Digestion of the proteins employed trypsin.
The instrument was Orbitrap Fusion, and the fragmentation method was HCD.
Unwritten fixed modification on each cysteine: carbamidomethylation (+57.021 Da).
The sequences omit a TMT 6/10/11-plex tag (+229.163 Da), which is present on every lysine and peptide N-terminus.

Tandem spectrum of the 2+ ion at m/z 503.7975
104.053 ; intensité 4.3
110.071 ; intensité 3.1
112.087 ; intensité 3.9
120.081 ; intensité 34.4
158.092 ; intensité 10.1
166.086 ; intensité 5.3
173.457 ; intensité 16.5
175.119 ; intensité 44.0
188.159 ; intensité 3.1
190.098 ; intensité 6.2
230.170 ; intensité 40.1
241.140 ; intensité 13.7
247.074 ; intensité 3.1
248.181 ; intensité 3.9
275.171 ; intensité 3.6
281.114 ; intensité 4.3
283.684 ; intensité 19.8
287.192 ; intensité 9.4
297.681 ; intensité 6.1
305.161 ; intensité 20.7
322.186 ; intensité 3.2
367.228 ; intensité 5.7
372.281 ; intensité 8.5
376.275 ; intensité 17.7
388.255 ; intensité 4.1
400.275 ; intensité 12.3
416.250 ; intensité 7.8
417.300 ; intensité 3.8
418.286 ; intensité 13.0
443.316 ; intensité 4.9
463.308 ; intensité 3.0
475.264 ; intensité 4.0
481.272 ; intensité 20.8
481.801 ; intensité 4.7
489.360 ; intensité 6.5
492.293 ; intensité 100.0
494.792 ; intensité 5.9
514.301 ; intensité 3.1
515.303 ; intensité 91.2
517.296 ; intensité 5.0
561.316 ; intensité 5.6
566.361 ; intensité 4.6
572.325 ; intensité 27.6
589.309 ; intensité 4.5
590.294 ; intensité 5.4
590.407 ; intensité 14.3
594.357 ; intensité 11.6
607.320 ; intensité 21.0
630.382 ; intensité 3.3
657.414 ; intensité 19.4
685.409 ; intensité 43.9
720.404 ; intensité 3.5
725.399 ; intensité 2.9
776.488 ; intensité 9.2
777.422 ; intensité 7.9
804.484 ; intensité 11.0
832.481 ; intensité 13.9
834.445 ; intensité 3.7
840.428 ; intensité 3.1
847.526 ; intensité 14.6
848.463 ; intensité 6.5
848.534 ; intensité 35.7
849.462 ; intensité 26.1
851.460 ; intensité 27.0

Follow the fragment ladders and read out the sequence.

Precursor m/z 503.7975, charge 2+, neutral mass 1005.580 Da.

The y series goes from the C-terminus, and its starting value is water plus a proton (19.018):
y1 175.119: +156.101 = R
y2 322.186: +147.067 = F
y4 492.293: +170.107 = possibly A + V, or G + L/I (order not shown)
y5 607.320: +115.027 = a gap consistent with D
y6 720.404: +113.084 = L/I
Last y -> MH+ (whole peptide): 286.18 = G with the terminal +229.16

For the b series, read from the N-terminus and start from a proton (1.007):
b1 287.192: +286.185 = G with the terminal +229.16
b2 400.275: +113.083 = L/I
b3 515.303: +115.028 = a gap consistent with D
b4 572.325: +57.022 = G
b5 685.409: +113.084 = L/I
b6 832.481: +147.072 = F
MH+ minus water minus the last b ion: 156.10 = R

What the steps support is GL(115.028 Da)GLFR; they leave the rest open. Read L as L or I.

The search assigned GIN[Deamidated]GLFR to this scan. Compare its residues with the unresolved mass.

N[Deamidated] accounts for the 115.028 gap (calc. 115.027).
Its calculated mass is 1005.581 Da, and the precursor gives 1005.580.

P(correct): 99%
Peak identities: immonium R-NH3 112.09 | immonium F 120.08 | y(1)-NH3 158.09 | y(1) 175.12 | tag ion 230.17 | b(1) 287.19 | y(2)-NH3 305.16 | y(2) 322.19 | a(2) 372.28 | b(2) 400.28 | y(4)-NH3 475.26 | y(4) 492.29 | parent-H2O++ 494.79 | b(3) 515.30 | b(4) 572.33 | y(5)-NH3 590.29 | y(5) 607.32 | a(5) 657.41 | b(5) 685.41 | y(6) 720.40 | a(6) 804.48 | b(6) 832.48